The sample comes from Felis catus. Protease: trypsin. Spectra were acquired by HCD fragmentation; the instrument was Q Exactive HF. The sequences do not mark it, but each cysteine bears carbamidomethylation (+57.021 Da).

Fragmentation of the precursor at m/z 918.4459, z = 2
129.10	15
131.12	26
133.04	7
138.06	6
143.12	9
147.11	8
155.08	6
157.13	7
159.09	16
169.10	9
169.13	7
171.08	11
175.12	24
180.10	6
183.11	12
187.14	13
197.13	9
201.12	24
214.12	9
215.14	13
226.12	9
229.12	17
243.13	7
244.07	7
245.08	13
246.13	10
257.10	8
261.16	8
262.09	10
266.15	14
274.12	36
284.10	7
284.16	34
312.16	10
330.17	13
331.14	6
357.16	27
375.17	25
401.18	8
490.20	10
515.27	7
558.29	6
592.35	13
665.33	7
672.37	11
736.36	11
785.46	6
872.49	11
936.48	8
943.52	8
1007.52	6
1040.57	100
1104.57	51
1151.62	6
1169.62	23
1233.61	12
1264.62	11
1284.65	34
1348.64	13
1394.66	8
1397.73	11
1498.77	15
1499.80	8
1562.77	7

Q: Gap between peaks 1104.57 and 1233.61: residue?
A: The gap comes to 129.04. The residue that fits is glutamate (E), residue mass 129.04.

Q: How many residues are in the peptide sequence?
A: Residue count: 16.

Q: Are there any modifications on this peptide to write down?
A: Yes (oxidation on M13).

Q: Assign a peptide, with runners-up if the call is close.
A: LCTLDEPASLATM[+15.9949]IER - confident

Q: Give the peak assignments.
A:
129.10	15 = ?
131.12	26 = ?
133.04	7 = immonium C(cam)
138.06	6 = ?
143.12	9 = ?
147.11	8 = ?
155.08	6 = ?
157.13	7 = ?
159.09	16 = ?
169.10	9 = ?
169.13	7 = ?
171.08	11 = ?
175.12	24 = y1
180.10	6 = ?
183.11	12 = ?
187.14	13 = ?
197.13	9 = ?
201.12	24 = ?
214.12	9 = ?
215.14	13 = ?
226.12	9 = ?
229.12	17 = ?
243.13	7 = ?
244.07	7 = ?
245.08	13 = ?
246.13	10 = a2
257.10	8 = ?
261.16	8 = ?
262.09	10 = ?
266.15	14 = ?
274.12	36 = b2
284.10	7 = ?
284.16	34 = ?
312.16	10 = internal TLD-H2O
330.17	13 = internal TLD
331.14	6 = ?
357.16	27 = b3-H2O
375.17	25 = b3
401.18	8 = ?
490.20	10 = internal CTLD
515.27	7 = ?
558.29	6 = ?
592.35	13 = ?
665.33	7 = y5
672.37	11 = y6-CH4SO
736.36	11 = y6
785.46	6 = ?
872.49	11 = y8-CH4SO
936.48	8 = y8
943.52	8 = y9-CH4SO
1007.52	6 = y9
1040.57	100 = y10-CH4SO
1104.57	51 = y10
1151.62	6 = ?
1169.62	23 = y11-CH4SO
1233.61	12 = y11
1264.62	11 = ?
1284.65	34 = y12-CH4SO
1348.64	13 = y12
1394.66	8 = ?
1397.73	11 = y13-CH4SO
1498.77	15 = y14-CH4SO
1499.80	8 = ?
1562.77	7 = y14

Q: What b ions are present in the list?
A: b2 and b3.

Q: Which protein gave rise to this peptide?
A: NIF3-like protein 1 (NIF3L1, A0ABI7ZZB8), residues 252 to 267.

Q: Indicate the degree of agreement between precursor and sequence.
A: Computed m/z 918.4475, giving -1.8 ppm error.